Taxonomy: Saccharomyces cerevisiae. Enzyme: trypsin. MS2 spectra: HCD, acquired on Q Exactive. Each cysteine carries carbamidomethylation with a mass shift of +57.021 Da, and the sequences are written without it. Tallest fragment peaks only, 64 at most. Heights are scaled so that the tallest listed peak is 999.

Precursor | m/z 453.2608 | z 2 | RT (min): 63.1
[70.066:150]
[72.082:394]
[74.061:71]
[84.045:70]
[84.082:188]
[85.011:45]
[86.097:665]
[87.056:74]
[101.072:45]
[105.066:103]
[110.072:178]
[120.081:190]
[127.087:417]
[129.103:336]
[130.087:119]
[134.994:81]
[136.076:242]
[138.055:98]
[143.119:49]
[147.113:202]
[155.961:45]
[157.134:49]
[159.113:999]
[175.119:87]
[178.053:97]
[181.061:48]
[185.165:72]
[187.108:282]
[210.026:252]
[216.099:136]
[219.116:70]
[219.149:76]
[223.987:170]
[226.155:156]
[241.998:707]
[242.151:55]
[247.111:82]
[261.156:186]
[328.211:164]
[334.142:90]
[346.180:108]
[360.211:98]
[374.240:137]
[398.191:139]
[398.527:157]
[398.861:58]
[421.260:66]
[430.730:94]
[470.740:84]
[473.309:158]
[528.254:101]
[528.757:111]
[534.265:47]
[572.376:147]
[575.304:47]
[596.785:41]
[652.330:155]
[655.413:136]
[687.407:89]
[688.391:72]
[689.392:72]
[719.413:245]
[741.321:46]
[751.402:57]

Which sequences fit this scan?
SVM[+15.9949]VVINK
Conf.: 0.99

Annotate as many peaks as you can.
72.082 imm. V, 84.082 imm. K-NH3, 86.097 imm. L/I, 87.056 imm. N, 129.103 y1-H2O, 130.087 y1-NH3, 147.113 y1, 159.113 a2, 187.108 b2, 261.156 y2, 328.211 y6-CH4SO++, 334.142 b3, 346.180 int. VM[+15.9949]V, 360.211 y6++, 374.240 y3, 421.260 precursor-CH4SO++, 473.309 y4, 572.376 y5, 655.413 y6-CH4SO, 719.413 y6

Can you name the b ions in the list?
b2 and b3.

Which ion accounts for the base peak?
The peak at m/z 159.113 is assigned to a2, which represents the first 2 residues (SV), charge 1+, minus CO.

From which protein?
Nucleolar GTP-binding protein 1 (NOG1, Q02892), residues 282 to 289.